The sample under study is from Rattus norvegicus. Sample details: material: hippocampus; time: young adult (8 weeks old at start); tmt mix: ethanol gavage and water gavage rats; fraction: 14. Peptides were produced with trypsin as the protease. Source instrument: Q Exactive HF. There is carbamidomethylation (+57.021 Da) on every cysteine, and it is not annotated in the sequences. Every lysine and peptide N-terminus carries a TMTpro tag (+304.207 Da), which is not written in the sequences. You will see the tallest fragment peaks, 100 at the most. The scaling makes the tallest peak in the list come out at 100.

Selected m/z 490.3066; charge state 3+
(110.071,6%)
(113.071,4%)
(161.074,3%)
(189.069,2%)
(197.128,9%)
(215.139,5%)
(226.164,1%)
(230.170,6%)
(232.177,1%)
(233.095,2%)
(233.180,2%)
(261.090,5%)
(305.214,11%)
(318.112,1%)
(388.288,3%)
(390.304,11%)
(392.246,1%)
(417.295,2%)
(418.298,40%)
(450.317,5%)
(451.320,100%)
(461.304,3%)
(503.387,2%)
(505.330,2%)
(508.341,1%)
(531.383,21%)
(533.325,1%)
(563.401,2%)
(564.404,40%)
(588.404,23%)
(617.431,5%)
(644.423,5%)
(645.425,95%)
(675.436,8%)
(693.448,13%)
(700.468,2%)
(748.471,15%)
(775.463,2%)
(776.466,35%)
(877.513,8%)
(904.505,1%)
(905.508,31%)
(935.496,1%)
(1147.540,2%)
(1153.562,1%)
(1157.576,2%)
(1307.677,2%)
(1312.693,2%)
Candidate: LIGGMEIK
Assignment confidence: very high
Other candidates: none
Modified residues: only the fixed ones | Molecular formula: C54[13C]14H119N11[15N]4O17S | Calculated mass: 1467.8980 Da | Explained intensity: 86% | Backbone bonds with an ion: 7 of 7 | Protein: Protein OSCP1 (Oscp1, Q4QQS3) | Protein positions: 292-299 | Protein's organism: Rattus norvegicus | Observed mass: 1467.898 Da | Stretches of unproven order: none
Fragment ions: 451.320 = y1 | 226.164 = y1²⁺ | 564.404 = y2 | 693.448 = y3 | 418.298 = b1 | 531.383 = b2 | 588.404 = b3 | 645.425 = b4 | 776.466 = b5 | 905.508 = b6 | 675.436 = y3-H2O | 390.304 = a1 | 503.387 = a2 | 617.431 = a4 | 748.471 = a5 | 877.513 = a6 | 161.074 = GM-CO internal | 189.069 = GM internal | 233.095 = ME-CO internal | 261.090 = ME internal | 318.112 = GME internal | 305.214 = cleaved tag